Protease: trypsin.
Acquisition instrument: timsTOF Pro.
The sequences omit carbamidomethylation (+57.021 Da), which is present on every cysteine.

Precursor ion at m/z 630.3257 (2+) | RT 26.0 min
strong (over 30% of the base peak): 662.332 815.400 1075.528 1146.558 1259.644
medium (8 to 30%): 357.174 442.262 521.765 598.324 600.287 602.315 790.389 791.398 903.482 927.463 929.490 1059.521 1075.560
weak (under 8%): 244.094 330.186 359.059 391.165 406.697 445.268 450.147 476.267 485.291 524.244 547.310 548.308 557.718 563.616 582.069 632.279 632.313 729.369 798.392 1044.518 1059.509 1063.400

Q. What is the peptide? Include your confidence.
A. IAGDLQDAESLK (very strong)

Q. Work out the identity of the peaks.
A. int(AGD) 244.094, b4+ 357.174, y4+ 476.267, y5+ 547.310, b6+ 598.324, y6+ 662.332, y7+ 790.389, y8+ 903.482, y10+ 1075.528, y11+ 1146.558, p+ 1259.644

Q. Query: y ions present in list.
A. y4, y5, y6, y7, y8, y10 and y11.

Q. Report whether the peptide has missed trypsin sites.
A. Count: 0.

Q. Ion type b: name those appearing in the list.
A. b4 and b6.

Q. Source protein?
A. NADH-quinone oxidoreductase (nuoG, A0A0H3C8S6), residues 311 to 322.